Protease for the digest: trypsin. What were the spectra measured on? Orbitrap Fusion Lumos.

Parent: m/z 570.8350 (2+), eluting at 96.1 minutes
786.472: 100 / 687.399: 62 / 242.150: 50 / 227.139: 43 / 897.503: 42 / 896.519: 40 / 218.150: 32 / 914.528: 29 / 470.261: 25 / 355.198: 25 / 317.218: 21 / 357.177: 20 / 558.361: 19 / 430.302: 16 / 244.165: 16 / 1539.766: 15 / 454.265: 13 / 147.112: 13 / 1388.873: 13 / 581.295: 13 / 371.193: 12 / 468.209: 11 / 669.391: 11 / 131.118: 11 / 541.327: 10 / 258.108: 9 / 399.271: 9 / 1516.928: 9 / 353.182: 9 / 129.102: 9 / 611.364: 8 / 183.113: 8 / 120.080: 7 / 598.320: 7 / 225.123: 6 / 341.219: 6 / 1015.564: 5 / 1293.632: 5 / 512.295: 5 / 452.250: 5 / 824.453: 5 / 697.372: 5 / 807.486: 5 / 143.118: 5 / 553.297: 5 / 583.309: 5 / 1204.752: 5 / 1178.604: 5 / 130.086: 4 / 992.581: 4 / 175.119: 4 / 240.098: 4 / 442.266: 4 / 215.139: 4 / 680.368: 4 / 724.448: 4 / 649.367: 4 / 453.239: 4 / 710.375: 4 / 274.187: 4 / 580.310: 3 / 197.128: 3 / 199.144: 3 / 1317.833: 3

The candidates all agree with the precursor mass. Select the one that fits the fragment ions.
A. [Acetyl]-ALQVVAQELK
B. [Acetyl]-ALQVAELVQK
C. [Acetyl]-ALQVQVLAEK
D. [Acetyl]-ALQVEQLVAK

Choice D ([Acetyl]-ALQVEQLVAK).

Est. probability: 0.99
Peak annotations: 129.102 = y1-H2O, 130.086 = y1-NH3, 147.112 = y1, 199.144 = a2, 218.150 = y2, 227.139 = b2, 240.098 = internal-EQ-H2O, 242.150 = internal-LQ, 258.108 = internal-EQ, 317.218 = y3, 341.219 = internal-LQV, 353.182 = internal-EQL-H2O, 355.198 = b3, 357.177 = internal-QVE, 371.193 = internal-EQL, 430.302 = y4, 454.265 = b4, 470.261 = internal-LQVE, 558.361 = y5, 583.309 = b5, 669.391 = y6-H2O, 687.399 = y6, 786.472 = y7, 824.453 = b7, 896.519 = y8-H2O, 897.503 = y8-NH3, 914.528 = y8
Probable co-eluting peptide: ELIDKEPVNQVGSFIVSHLR (4+, m/z 570.81): 175.119 = y1, 512.295 = y4, 611.364 = y5, 724.448 = y6, 1015.564 = y9